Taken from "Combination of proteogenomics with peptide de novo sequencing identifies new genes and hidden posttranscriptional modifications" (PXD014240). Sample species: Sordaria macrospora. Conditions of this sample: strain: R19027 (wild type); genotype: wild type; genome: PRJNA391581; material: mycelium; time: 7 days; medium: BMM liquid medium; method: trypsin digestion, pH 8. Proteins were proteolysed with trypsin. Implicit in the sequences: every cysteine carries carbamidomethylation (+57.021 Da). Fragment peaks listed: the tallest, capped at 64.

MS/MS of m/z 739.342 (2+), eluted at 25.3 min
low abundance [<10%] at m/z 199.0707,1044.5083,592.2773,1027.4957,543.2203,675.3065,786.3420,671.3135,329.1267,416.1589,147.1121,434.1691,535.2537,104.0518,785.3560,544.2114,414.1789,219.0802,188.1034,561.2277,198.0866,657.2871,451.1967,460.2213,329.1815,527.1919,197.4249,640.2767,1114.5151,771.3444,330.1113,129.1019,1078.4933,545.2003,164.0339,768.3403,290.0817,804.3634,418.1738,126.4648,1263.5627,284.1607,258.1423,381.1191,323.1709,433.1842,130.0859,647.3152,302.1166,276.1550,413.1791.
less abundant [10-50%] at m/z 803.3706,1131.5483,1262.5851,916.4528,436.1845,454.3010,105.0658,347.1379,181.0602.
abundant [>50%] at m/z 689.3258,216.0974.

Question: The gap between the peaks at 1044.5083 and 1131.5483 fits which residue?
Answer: Subtraction gives 87.0400, which matches the residue mass of serine (S) (87.0320).

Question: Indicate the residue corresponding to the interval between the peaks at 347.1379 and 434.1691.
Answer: Gap: 87.0312 | Match: serine (S) | Residue mass: 87.0320

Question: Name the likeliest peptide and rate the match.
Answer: SQMSQINPGVCEK - 0.99

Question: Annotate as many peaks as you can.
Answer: 104.0518 (imm. M) | 129.1019 (y1-H2O) | 130.0859 (y1-NH3) | 147.1121 (y1) | 188.1034 (a2) | 198.0866 (b2-H2O) | 199.0707 (b2-NH3) | 216.0974 (b2) | 219.0802 (MS internal) | 258.1423 (y2-H2O) | 276.1550 (y2) | 290.0817 (CE internal) | 329.1267 (b3-H2O) | 329.1815 (SQI internal) | 330.1113 (b3-NH3) | 347.1379 (b3) | 414.1789 (PGVC internal) | 416.1589 (b4-H2O) | 418.1738 (y3-H2O) | 434.1691 (b4) | 436.1845 (y3) | 460.2213 (MSQI internal) | 535.2537 (y4) | 543.2203 (PGVCE internal) | 544.2114 (b5-H2O) | 545.2003 (b5-NH3) | 592.2773 (y5) | 647.3152 (a6) | 671.3135 (y6-H2O) | 675.3065 (b6) | 689.3258 (y6) | 771.3444 (b7-H2O) | 785.3560 (y7-H2O) | 786.3420 (y7-NH3) | 803.3706 (y7) | 916.4528 (y8) | 1044.5083 (y9) | 1114.5151 (y10-NH3) | 1131.5483 (y10) | 1262.5851 (y11)

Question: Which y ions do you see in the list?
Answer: y1, y2, y3, y4, y5, y6, y7, y8, y9, y10 and y11.

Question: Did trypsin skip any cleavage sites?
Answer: None were missed.

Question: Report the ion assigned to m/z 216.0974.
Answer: The ion b2 gives the peak at m/z 216.0974; it corresponds to the first 2 residues (SQ), charge 1+.

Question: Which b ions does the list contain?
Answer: b2, b3, b4 and b6.